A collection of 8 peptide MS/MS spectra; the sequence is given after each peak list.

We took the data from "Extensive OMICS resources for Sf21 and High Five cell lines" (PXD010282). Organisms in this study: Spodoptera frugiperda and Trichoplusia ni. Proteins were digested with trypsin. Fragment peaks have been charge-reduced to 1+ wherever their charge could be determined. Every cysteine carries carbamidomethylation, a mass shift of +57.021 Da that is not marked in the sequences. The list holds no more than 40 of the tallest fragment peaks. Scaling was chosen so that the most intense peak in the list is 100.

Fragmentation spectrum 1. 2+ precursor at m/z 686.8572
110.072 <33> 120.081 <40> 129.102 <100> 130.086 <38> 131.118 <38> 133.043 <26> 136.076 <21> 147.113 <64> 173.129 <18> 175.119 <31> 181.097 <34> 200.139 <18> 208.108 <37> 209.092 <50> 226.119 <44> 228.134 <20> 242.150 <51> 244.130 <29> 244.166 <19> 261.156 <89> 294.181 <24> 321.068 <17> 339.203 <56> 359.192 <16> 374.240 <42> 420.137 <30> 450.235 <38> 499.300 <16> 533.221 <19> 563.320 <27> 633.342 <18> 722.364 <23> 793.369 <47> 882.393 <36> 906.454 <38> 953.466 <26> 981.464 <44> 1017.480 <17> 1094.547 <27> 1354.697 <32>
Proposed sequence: QPLQLCCVLNK
Conf.: 99%
Also possible: none found
Neutral mass: 1371.700 Da
Marked peaks:
- y1-H2O, 129.10
- y1-NH3, 130.09
- imm. C(cam), 133.04
- y1, 147.11
- int. LN-CO, 200.14
- b2-H2O, 208.11
- b2-NH3, 209.09
- b2, 226.12
- int. LN, 228.13
- int. LQ, 242.15
- y2-NH3, 244.13
- y2, 261.16
- int. CC, 321.07
- b3, 339.20
- y3, 374.24
- int. CCV, 420.14
- b4-NH3, 450.24
- int. LCCV, 533.22
- b5-NH3, 563.32
- y5, 633.34
- b6-H2O, 722.36
- y6, 793.37
- b7-H2O, 882.39
- y7, 906.45
- b8-H2O, 981.46
- y8-NH3, 1017.48
- b9-H2O, 1094.55

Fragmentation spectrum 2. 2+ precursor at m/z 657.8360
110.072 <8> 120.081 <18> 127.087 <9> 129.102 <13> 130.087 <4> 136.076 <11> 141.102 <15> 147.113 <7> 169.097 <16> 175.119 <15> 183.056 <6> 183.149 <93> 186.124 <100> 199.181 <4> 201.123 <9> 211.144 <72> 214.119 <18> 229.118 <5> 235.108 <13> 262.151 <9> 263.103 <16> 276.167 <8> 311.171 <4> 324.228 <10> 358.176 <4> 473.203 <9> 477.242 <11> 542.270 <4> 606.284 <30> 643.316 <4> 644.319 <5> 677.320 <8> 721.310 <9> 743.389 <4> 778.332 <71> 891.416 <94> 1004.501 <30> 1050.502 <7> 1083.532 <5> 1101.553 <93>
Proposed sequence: NVPLLGDENSTR
Conf.: 99%
Also possible: none found
Neutral mass: 1313.657 Da
Marked peaks:
- y1, 175.12
- int. PL-CO, 183.15
- a2, 186.12
- int. PL, 211.14
- b2, 214.12
- y2, 276.17
- b3, 311.17
- int. PLL, 324.23
- y4, 477.24
- y10-H2O^2, 542.27
- y5, 606.28
- y6, 721.31
- y7, 778.33
- y8, 891.42
- y9, 1004.50
- y10, 1101.55

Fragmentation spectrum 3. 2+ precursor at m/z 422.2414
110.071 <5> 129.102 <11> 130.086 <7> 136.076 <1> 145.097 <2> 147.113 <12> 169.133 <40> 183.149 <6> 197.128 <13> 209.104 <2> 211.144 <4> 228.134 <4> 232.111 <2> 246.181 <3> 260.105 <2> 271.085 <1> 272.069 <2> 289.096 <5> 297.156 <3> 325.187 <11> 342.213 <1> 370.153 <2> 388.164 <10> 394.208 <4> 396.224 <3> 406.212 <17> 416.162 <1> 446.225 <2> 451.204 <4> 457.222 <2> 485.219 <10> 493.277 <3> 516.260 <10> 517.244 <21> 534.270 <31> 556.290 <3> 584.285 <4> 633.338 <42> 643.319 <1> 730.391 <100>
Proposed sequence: IPVQCVK
Conf.: 99%
Also possible: none found
Neutral mass: 842.468 Da
Marked peaks:
- y1-H2O, 129.10
- y1-NH3, 130.09
- y1, 147.11
- int. PV-CO, 169.13
- a2, 183.15
- int. PV, 197.13
- b2, 211.14
- int. VQ, 228.13
- int. CV-CO, 232.11
- y2, 246.18
- int. CV, 260.11
- int. QC, 289.10
- int. PVQ, 325.19
- int. VQC, 388.16
- y3, 406.21
- int. PVQC, 485.22
- y4-H2O, 516.26
- y4-NH3, 517.24
- y4, 534.27
- int. PVQCV, 584.29
- y5, 633.34
- y6, 730.39

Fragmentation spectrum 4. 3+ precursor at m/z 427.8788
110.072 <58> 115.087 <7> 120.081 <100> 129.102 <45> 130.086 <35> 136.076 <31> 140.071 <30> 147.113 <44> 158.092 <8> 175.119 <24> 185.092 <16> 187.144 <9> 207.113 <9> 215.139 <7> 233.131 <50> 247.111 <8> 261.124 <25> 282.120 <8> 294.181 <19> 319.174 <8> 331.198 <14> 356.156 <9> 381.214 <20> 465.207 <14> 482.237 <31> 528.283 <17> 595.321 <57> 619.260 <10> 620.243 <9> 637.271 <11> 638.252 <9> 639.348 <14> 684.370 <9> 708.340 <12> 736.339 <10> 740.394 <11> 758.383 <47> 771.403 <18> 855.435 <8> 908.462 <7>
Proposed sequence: QTSGHSGVFSFK
Conf.: 99%
Also possible: none found
Protein match: cystathionine gamma-lyase (LOC118272150, A0A2H1VG61); Location: 301-312; Protein's organism: Spodoptera frugiperda; Neutral mass: 1280.615 Da
Marked peaks:
- imm. H, 110.07
- imm. F, 120.08
- y1-H2O, 129.10
- y1-NH3, 130.09
- y1, 147.11
- b5-H2O^2, 247.11
- int. SGH, 282.12
- y2, 294.18
- b4-H2O, 356.16
- y3, 381.21
- y4, 528.28
- b7-H2O, 637.27
- b7-NH3, 638.25
- y6, 684.37
- b8-H2O, 736.34
- y7, 771.40
- y8, 908.46

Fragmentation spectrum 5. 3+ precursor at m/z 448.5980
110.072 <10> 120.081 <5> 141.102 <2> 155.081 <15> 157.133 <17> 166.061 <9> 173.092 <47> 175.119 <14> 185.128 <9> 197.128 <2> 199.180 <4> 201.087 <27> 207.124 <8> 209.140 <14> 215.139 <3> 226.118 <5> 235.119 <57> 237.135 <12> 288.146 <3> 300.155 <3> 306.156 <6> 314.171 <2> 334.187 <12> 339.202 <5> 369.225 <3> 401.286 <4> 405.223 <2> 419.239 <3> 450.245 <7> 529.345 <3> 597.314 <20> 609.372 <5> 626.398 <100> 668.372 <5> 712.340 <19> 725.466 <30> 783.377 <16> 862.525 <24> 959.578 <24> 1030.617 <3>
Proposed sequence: AELAPHVPQLIR
Conf.: 99%
Also possible: none found
Neutral mass: 1342.772 Da
Marked peaks:
- imm. H, 110.07
- int. LA-CO, 157.13
- a2, 173.09
- y1, 175.12
- int. LA, 185.13
- int. VP, 197.13
- b2, 201.09
- int. PH-CO, 207.12
- int. HV-CO, 209.14
- int. PQ, 226.12
- int. PH, 235.12
- int. HV, 237.14
- int. APH, 306.16
- b3, 314.17
- int. PHV, 334.19
- int. PQL, 339.20
- y3, 401.29
- int. APHV, 405.22
- int. LAPH, 419.24
- y4, 529.35
- y5-NH3, 609.37
- y5, 626.40
- y6, 725.47
- y7, 862.53
- y8, 959.58
- y9, 1030.62

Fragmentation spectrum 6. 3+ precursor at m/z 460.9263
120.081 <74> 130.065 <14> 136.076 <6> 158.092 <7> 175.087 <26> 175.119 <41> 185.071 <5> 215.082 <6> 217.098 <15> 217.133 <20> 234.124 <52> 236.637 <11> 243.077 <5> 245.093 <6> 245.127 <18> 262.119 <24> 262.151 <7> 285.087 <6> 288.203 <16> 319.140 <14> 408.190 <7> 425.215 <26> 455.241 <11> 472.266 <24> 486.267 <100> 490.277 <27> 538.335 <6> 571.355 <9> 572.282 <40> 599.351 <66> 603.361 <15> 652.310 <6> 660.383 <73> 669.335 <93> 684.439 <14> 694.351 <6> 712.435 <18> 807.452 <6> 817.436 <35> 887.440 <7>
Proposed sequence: TRLDLLPFYSR
Conf.: 99%
Also possible: none found
Neutral mass: 1379.757 Da
Marked peaks:
- imm. F, 120.08
- imm. Y, 136.08
- y1-NH3, 158.09
- y1, 175.12
- y2-NH3, 245.13
- y2, 262.15
- y3-NH3, 408.19
- y3, 425.22
- b4, 486.27
- a5, 571.36
- y4, 572.28
- b5, 599.35
- y5-NH3, 652.31
- y5, 669.34
- a6, 684.44
- b6, 712.44

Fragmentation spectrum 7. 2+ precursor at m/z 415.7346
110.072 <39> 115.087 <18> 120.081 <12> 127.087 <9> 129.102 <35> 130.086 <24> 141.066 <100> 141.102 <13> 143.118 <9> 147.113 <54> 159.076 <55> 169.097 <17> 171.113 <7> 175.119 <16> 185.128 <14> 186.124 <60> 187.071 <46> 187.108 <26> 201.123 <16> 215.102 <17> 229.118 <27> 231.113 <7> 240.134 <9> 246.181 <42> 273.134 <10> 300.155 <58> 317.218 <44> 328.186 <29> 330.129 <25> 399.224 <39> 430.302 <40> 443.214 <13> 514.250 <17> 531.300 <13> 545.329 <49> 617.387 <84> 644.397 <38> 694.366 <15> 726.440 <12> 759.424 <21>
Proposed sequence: ADVDLAVK
Conf.: 85%
Also possible: ADVDIAVK, probability 15%
Neutral mass: 829.455 Da
Marked peaks (best match):
- y1-H2O, 129.10
- y1-NH3, 130.09
- y1, 147.11
- a2, 159.08
- b2, 187.07
- y2, 246.18
- int. DLA, 300.16
- y3, 317.22
- int. VDL, 328.19
- int. DVD, 330.13
- int. VDLA, 399.22
- y4, 430.30
- int. DVDL, 443.21
- b5, 514.25
- y5, 545.33
- y6, 644.40
- y7, 759.42

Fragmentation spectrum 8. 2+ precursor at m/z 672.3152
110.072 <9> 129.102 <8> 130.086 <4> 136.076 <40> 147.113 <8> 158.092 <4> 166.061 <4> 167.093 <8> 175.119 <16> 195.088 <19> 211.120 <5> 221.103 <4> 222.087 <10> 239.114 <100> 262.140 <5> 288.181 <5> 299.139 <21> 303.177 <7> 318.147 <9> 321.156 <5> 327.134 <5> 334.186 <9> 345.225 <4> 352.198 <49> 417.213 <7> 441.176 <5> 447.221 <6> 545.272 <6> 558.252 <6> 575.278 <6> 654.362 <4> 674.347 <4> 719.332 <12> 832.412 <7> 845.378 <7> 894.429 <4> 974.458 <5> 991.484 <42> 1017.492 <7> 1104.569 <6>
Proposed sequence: YYNAISNQQDK
Conf.: 99%
Also possible: none found
Neutral mass: 1342.616 Da
Marked peaks:
- y1-H2O, 129.10
- y1-NH3, 130.09
- imm. Y, 136.08
- y1, 147.11
- y2, 262.14
- a2, 299.14
- b2, 327.13
- b3, 441.18
- y6, 719.33
- y7, 832.41
- y9, 1017.49